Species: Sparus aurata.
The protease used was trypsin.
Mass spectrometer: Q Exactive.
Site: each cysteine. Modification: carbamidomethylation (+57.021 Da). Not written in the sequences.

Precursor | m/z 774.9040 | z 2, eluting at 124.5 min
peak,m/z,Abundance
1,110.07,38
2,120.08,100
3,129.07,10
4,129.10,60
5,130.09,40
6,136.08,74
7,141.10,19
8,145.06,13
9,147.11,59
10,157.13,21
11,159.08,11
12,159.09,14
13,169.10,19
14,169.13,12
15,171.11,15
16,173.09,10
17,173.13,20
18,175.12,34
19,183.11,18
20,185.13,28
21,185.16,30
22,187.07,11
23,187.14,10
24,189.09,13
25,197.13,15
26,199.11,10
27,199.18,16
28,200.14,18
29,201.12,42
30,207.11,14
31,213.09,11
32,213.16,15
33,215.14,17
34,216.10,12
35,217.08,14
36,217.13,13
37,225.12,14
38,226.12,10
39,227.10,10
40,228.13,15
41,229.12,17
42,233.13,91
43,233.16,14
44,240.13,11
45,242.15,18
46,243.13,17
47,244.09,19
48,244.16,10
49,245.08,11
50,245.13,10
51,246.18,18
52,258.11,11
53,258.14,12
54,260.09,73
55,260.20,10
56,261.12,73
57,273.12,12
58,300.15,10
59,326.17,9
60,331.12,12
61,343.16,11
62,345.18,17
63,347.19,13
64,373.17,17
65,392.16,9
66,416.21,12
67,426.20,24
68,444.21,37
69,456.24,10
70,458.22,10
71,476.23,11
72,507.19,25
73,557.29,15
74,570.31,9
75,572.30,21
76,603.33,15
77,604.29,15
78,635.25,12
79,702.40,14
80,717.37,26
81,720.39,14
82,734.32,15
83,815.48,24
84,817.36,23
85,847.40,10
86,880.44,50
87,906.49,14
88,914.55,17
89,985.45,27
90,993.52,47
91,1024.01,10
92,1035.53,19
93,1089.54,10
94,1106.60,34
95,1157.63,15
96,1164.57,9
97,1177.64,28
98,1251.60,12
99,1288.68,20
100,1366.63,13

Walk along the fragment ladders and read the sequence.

The precursor sits at m/z 774.9040 with charge 2+, so the neutral mass is 1547.793 Da.

We read the y series from the C-terminus, starting from water plus a proton (19.018):
y1 147.11: +128.09 = K
y2 246.18: +99.07 = V
y 603.33: +357.15 = residues not identified by this step
y 702.40: +99.07 = V
y 815.48: +113.08 = L/I
y 914.55: +99.07 = V
y 1157.63: +243.08 = a gap that could be D + Q, or E + N
y 1288.68: +131.05 = M
The last y ion falls 260.12 short of MH+, which corresponds to a gap that could be L/I + M(+15.99), or P + Y

b ladder (N-terminus first), start = proton (1.007):
b2 261.12: +260.11 = a gap that could be L/I + M(+15.99), or P + Y
b3 392.16: +131.04 = M
b4 507.19: +115.03 = D
b5 635.25: +128.06 = Q
b6 734.32: +99.07 = V
b7 847.40: +113.08 = L/I

So far the sequence reads [260.11 Da]MDQVLV[357.15 Da]VK, with masses in place of the unread parts. I and L are not distinguished.

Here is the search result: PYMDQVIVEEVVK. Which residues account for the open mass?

260.11 Da is PY, whose residues add up to 260.116.
357.15 Da is EEV, whose residues add up to 357.154.
Its calculated mass is 1547.791 Da, and the precursor gives 1547.793.

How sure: high, 99%
Matched peaks: 129.10 -> y1-H2O+ | 130.09 -> y1-NH3+ | 136.08 -> immonium Y | 147.11 -> y1+ | 233.13 -> a2+ | 246.18 -> y2+ | 261.12 -> b2+ | 343.16 -> internal DQV | 392.16 -> b3+ | 456.24 -> internal DQVI | 507.19 -> b4+ | 570.31 -> y10-H2O++ | 603.33 -> y5+ | 635.25 -> b5+ | 702.40 -> y6+ | 717.37 -> y12-H2O++ | 734.32 -> b6+ | 815.48 -> y7+ | 847.40 -> b7+ | 914.55 -> y8+ | 1157.63 -> y10+ | 1288.68 -> y11+